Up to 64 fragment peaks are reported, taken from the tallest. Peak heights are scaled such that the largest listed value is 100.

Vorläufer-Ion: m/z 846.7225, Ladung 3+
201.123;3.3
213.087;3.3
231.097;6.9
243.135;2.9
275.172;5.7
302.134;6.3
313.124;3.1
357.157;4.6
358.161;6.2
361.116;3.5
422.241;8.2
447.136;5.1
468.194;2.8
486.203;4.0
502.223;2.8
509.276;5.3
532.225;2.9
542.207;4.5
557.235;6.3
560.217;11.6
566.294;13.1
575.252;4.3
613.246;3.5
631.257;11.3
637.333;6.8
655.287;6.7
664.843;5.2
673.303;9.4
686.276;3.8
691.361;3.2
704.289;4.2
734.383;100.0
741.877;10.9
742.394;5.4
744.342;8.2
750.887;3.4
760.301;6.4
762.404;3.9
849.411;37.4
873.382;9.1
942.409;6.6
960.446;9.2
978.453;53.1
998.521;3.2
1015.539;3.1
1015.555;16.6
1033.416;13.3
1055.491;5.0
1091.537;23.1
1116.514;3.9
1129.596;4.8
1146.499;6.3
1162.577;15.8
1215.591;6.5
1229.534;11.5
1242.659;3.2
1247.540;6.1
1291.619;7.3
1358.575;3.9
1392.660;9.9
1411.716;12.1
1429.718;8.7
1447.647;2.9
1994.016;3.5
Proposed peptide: ISDDELAEC[+57.0215]ITEAIEDPAGSFGAK
Confidence in the match: 0.99
Modifications: carbamidomethylation on C9; Matched intensity: 70%; Bond coverage: 18 of 23
Fragment ions:
- 275.17: y3
- 422.24: y4
- 509.28: y5
- 566.29: y6
- 637.33: y7
- 734.38: y8
- 849.41: y9
- 978.45: y10
- 1091.54: y11
- 1162.58: y12
- 1291.62: y13
- 1392.66: y14
- 201.12: b2
- 560.22: b5
- 673.30: b6
- 744.34: b7
- 873.38: b8
- 1033.42: b9
- 1146.50: b10
- 1247.54: b11
- 960.45: y10-H2O
- 542.21: b5-H2O
- 1229.53: b11-H2O
- 1358.58: b12-H2O
- 532.23: a5
- 213.09: internal DP
- 231.10: internal TE
- 243.14: internal EL
- 302.13: internal TEA
- 358.16: internal DEL
- 361.12: internal AEC[+57.0215]
- 447.14: internal SDDE

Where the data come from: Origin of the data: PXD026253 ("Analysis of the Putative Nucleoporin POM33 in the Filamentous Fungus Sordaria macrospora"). The sample under study is from Sordaria macrospora. Recorded for this sample: material: mycelium; medium: biomalt maize medium (BMM), liquid; time: 3 days growth; extract: anti-TagRFP-T pulldown, in-gel tryptic digest. Proteolysis was carried out with trypsin. Measured on Q Exactive HF. These are deconvoluted peaks, so an ion of higher charge, the precursor included, can appear at its 1+ m/z.